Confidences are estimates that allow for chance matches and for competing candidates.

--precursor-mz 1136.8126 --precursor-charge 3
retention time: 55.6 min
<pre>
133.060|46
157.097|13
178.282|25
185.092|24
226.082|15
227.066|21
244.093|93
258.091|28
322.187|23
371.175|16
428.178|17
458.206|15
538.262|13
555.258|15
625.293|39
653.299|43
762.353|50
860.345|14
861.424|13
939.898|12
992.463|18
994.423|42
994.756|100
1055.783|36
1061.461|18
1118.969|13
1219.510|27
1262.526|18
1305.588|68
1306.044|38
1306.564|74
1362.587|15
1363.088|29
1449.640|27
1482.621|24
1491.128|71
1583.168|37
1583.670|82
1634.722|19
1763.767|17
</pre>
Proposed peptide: DQPSPC(cam)LSSAEDSGVDEGQGSPSEMVHSSEFR
Est. probability: 0.99
Formula: C137H210N40O58S2 | Monoisotopic mass: 3407.4154 Da | Error: +0.2 ppm | Bonds covered: 18 of 31 | Source protein: Pleckstrin homology domain-containing family M member 2 (PLEKHM2, Q8IWE5) | Residues: 556-587 | Protein's organism: Homo sapiens | Precursor neutral mass: 3407.416 Da | Residues the ladder does not order: D1-Q2, P3-S4, P5-C6, S9-E11, S13-V15, G18-Q19, G20-S21, P22-E24, S29-E30, F31-R32
Explained peaks: b2 = 244.093 | y30++ isotope = 1583.670 | y28++ = 1491.128 | y11 = 1305.588 | y6 = 762.353 | y11++ = 653.299 | y5 = 625.293 | y25++ = 1306.044 | y30++ = 1583.168 | y30+++ = 1055.783 | y26++ isotope = 1363.088 | internal PC(cam) = 258.091 | y13 = 1449.640 | internal PS = 185.092 | y28-NH3++ = 1482.621 | y2 = 322.187 | b2-NH3 = 227.066 | y15 = 1634.722 | y24++ = 1262.526 | y20++ = 1061.461 | y8 = 992.463 | y16 = 1763.767 | b4 = 428.178 | internal PC(cam)L = 371.175 | y26++ = 1362.587 | b2-H2O = 226.082 | internal PSPC(cam)L = 555.258 | internal SPC(cam)L = 458.206 | y21++ = 1118.969 | y7 = 861.424 | y4 = 538.262 | internal GV = 157.097 | y17++ = 939.898

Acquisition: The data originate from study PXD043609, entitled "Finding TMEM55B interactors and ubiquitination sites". This one is from Homo sapiens. Conditions of this sample: strain: U2OS; material: cells; genotype: overexpression of TMEM55B-GFP; extract: GFP immunoprecipitation, gel bands. The peptides result from digestion with trypsin. The spectra come from Orbitrap Fusion Lumos, and fragmentation was by HCD.